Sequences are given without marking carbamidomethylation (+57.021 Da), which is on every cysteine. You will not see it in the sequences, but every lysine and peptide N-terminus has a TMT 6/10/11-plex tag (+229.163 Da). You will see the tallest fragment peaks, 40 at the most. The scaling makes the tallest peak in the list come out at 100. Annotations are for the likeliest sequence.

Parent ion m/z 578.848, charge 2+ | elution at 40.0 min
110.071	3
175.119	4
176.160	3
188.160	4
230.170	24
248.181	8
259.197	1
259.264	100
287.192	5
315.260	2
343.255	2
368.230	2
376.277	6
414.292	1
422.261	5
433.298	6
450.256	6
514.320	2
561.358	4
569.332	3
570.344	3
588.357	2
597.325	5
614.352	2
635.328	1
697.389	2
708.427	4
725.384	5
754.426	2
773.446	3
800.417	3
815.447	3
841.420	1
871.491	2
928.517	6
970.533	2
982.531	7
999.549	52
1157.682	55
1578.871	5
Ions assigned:
175.12	y(1)
230.17	tag ion
315.26	a(1)
343.26	b(1)
368.23	y(3)-NH3
414.29	b(2)
588.36	b(4)
754.43	b(6)-H2O
Proposed sequence: LASSPSPLR
Assignment confidence: high, 90%
Close rivals: nothing close
Modifications: only the fixed ones
Elemental formula: C48[13C]4H90N13[15N]O15
Monoisotopic mass: 1155.6815 Da
Bonds covered: 4 of 8
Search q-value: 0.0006
From protein: Putative lipid kinase YtlR (ytlR, O34799)
Position in protein: 298-306
Protein's organism: Bacillus subtilis
Measured neutral mass: 1155.681 Da

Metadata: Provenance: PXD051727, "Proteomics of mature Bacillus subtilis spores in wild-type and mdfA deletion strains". The sample was sourced from Bacillus subtilis PY79. Sample details: strain: PY79; material: mature spores; extract: high pH reversed-phase peptide fraction; fraction: 6. The digesting enzyme was trypsin. Spectra from Orbitrap Fusion.